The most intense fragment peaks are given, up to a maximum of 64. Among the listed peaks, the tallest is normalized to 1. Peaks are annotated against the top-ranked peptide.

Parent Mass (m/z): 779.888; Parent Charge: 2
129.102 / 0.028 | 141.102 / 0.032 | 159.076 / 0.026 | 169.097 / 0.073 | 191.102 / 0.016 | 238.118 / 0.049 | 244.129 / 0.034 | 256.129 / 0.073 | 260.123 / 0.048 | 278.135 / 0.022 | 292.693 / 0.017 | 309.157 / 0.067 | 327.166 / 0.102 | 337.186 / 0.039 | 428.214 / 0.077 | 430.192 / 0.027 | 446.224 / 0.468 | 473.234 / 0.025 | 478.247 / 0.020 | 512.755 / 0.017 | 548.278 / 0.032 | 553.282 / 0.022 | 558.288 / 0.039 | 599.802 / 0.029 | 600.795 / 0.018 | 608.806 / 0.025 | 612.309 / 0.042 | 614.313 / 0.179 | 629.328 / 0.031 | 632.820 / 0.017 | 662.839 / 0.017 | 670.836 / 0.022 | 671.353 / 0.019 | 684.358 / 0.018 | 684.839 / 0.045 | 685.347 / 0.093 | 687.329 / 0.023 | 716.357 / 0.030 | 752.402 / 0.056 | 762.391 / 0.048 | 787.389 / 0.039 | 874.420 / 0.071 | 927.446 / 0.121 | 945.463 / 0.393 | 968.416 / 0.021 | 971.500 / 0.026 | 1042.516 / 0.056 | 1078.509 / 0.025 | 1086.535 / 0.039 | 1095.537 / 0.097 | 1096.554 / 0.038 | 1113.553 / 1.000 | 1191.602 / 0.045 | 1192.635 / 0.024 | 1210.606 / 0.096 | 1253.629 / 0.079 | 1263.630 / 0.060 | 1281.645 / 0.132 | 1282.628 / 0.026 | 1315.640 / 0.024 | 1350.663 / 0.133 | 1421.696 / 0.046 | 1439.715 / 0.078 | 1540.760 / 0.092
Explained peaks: 141.10 is internal-AP-CO, 159.08 is internal-AS, 169.10 is internal-AP, 191.10 is y(2), 238.12 is internal-SAP-H2O, 244.13 is b(2), 256.13 is internal-SAP, 260.12 is y(3)-H2O, 278.14 is y(3), 327.17 is internal-ASAP, 337.19 is internal-APAP, 428.21 is y(5)-H2O, 430.19 is b(4), 446.22 is y(5), 473.23 is b(10)²⁺, 512.76 is b(11)-H2O²⁺, 548.28 is b(12)-H2O²⁺, 558.29 is b(5), 614.31 is y(7), 629.33 is b(6), 684.84 is b(15)²⁺, 685.35 is y(8), 716.36 is b(7), 787.39 is b(8), 874.42 is b(9), 927.45 is b(10)-H2O, 945.46 is b(10), 1042.52 is b(11), 1095.54 is b(12)-H2O, 1113.55 is b(12), 1210.61 is b(13), 1263.63 is b(14)-H2O, 1281.65 is b(14), 1315.64 is y(15), 1350.66 is b(15)-H2O, 1421.70 is b(16)-H2O, 1439.72 is b(16)
Putative peptide: DKADKASASAPAPASAT (confident)
Molecular formula: C64H107N19O26; Calculated mass: 1557.7635 Da; Bonds covered: 14 of 16; Source protein: Integral membrane protein 2C (ITM2C, Q9NQX7); Position in protein: 16-32; Neutral mass: 1557.761 Da

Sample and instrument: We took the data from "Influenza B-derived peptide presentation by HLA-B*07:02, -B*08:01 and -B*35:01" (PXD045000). The biological material was derived from Homo sapiens. The sample: strain: C1R.B*07:02; material: B-lymphoblastoid cells; genotype: transfected with HLA-B*07:02; treatment: uninfected; extract: HLA class I peptides immunopurified with W6/32 antibody; fraction: pool 5. Sample preparation did not include digestion with a protease. Data were collected on Q Exactive.